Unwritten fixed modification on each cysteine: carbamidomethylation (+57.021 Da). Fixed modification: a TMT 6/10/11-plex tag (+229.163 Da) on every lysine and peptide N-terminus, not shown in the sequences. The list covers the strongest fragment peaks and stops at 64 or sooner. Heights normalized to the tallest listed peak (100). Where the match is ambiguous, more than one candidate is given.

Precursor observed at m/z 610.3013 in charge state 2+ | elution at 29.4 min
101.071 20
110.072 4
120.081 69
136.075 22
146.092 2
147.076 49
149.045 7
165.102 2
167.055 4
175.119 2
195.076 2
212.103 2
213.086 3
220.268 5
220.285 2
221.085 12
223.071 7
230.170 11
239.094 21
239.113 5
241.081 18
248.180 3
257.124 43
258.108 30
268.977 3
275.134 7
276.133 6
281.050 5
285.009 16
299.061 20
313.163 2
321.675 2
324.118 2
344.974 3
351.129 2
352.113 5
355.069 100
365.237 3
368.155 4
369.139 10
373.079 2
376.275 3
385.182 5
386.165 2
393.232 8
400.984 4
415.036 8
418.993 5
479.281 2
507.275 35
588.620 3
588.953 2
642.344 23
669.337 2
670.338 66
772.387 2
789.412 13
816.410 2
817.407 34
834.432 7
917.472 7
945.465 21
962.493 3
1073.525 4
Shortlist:
- YNYFQQQ (confidence 99%)
Mods: only the fixed ones
Formula: C54[13C]4H79N12[15N]O16
Calculated mass: 1218.5872 Da
Precursor error: +0.7 ppm
Intensity explained: 60%
Backbone bonds with an ion: 6 of 6
Observed mass: 1218.588 Da
Residues the ladder does not order: none
Peak assignments:
101.071	imm Q
120.081	imm F
136.075	imm Y
147.076	y1
230.170	cleaved tag
257.124	y2-H2O
258.108	y2-NH3
275.134	y2
276.133	int. FQ
365.237	a1
385.182	y3-H2O
386.165	y3-NH3
393.232	b1
479.281	a2
507.275	b2
642.344	a3
670.338	b3
789.412	a4
817.407	b4
917.472	a5
945.465	b5
1073.525	b6

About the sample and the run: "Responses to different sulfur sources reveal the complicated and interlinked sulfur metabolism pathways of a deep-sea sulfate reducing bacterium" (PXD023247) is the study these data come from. This one is from Oceanidesulfovibrio marinus. The sample: run type: fraction series; strain: CS1; material: cells. Enzyme used for proteolysis: trypsin. Instrument: Q Exactive Plus; fragmentation: HCD.